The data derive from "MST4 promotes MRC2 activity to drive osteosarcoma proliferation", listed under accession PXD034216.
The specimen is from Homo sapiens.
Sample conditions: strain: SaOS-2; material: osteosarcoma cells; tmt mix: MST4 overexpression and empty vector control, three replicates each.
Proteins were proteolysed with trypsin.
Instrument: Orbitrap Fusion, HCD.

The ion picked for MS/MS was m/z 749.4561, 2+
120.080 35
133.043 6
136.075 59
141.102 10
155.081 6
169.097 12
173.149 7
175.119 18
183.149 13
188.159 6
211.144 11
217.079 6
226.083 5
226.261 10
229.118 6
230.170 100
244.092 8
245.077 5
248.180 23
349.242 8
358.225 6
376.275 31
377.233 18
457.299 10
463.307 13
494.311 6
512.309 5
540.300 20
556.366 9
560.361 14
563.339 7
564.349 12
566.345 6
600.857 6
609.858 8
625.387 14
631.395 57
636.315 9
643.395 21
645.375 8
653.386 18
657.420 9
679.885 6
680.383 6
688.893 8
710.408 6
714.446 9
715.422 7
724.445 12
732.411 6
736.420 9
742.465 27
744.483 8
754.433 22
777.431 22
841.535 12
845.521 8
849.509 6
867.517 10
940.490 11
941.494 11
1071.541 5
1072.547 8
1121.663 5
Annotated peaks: 120.080 [Imm-F]; 136.075 [Imm-Y]; 230.170 [whole tag]; 349.242 [a1+]; 376.275 [y1+]; 512.309 [a2+]; 540.300 [b2+]; 625.387 [a3+]; 631.395 [y4+]; 653.386 [b3+]; 736.420 [b4-H2O+]; 744.483 [y5+]; 754.433 [b4+]; 845.521 [y6+]; 849.509 [b5-H2O+]; 867.517 [b5+]; 1121.663 [y8+]
Proposed sequence: [TMT6plex]-FYLTLPGTK[TMT6plex] (very strong, 99%)
Modified residues: a TMT 6/10/11-plex tag on the N-terminus and a TMT 6/10/11-plex tag on K9; Molecular formula: C67[13C]8H118N12[15N]2O17; Calculated mass: 1496.9008 Da; Explained intensity: 47%; Bonds covered: 6 of 8; Protein match: Dedicator of cytokinesis protein 5 (DOCK5, Q9H7D0); Residues: 584-592; Precursor neutral mass: 1496.898 Da